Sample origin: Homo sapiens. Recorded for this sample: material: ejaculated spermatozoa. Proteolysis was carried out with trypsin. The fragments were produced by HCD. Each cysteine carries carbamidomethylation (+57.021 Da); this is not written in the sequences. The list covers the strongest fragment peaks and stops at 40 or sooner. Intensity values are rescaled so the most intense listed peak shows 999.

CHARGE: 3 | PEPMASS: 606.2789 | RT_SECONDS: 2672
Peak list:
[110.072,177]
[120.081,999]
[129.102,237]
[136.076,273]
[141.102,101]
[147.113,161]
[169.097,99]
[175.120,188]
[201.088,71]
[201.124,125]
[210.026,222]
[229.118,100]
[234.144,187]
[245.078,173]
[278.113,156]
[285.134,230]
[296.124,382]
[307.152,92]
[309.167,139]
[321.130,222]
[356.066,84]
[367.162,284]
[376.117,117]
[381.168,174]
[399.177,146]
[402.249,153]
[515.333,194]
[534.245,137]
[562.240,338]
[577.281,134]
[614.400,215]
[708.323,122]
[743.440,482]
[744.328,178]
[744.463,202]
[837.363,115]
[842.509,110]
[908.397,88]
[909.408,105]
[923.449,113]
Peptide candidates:
1) HFNYLSFAEMDEVSK 0.99
Mass error: +0.6 ppm
Bond coverage: 9 of 14
From protein: Dynein axonemal heavy chain 1 (DNAH1, Q9P2D7)
Species: Homo sapiens
Measured neutral mass: 1815.815 Da
Labelled peaks: y1 = 147.113; y2 = 234.144; y5 = 577.281; y6 = 708.323; y7 = 837.363; y8 = 908.397; b2 = 285.134; b3 = 399.177; b4 = 562.240; y1-H2O = 129.102; b3-H2O = 381.168; a4 = 534.245; AE internal = 201.088; LS internal = 201.124; EV internal = 229.118; DE internal = 245.078; NY internal = 278.113; EMD internal = 376.117; H immonium = 110.072; F immonium = 120.081; Y immonium = 136.076